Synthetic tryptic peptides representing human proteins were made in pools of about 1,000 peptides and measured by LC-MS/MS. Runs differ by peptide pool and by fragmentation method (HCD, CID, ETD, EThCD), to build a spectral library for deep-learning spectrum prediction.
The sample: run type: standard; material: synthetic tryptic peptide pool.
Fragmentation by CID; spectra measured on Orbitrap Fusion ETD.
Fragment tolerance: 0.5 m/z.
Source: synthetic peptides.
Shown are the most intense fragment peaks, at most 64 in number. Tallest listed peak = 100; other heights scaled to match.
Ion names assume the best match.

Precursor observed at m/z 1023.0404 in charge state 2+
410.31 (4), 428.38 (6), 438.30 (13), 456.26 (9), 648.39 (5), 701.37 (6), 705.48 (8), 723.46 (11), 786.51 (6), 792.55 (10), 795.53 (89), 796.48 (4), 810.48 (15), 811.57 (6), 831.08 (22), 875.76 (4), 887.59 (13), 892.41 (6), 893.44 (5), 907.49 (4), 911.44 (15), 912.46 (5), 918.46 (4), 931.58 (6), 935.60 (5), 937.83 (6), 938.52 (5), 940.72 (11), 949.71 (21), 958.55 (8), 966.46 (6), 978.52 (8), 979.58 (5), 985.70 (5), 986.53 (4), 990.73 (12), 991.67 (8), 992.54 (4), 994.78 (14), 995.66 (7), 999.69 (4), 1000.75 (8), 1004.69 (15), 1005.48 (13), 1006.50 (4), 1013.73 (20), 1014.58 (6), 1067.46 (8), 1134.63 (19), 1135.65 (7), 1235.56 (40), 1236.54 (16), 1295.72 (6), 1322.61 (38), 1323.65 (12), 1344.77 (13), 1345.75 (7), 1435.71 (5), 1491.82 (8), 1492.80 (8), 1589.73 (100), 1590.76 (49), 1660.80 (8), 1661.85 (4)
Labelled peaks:
410.31,y3
701.37,y6
911.44,y8
1067.46,y9
1235.56,y11
1322.61,y12
1435.71,y13
1492.80,y14
1589.73,y15
795.53,y15++
1660.80,y16
831.08,y16++
887.59,y17++
994.78,y19++
456.26,b5
723.46,b8
810.48,b9
907.49,b10
978.52,b11
1134.63,b12
1344.77,b14
1491.82,b15
949.71,b19++
438.30,b5-H2O
705.48,b8-H2O
792.55,b9-H2O
428.38,a5
811.57,b9 13C
912.46,y8 13C
979.58,b11 13C
1135.65,b12 13C
1236.54,y11 13C
1323.65,y12 13C
1345.75,b14 13C
1590.76,y15 13C
1661.85,y16 13C
Candidates:
1. GLTLAPGLSPARPLFGSDFE [99%]
Monoisotopic mass: 2044.0629 Da | Precursor mass error: +1.6 ppm | Share of listed intensity explained: 76% | Bond coverage: 15 of 19 | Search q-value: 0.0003 | Order not fixed by the main ion series: L2-T3, P13-L14, G16-S17, D18-F19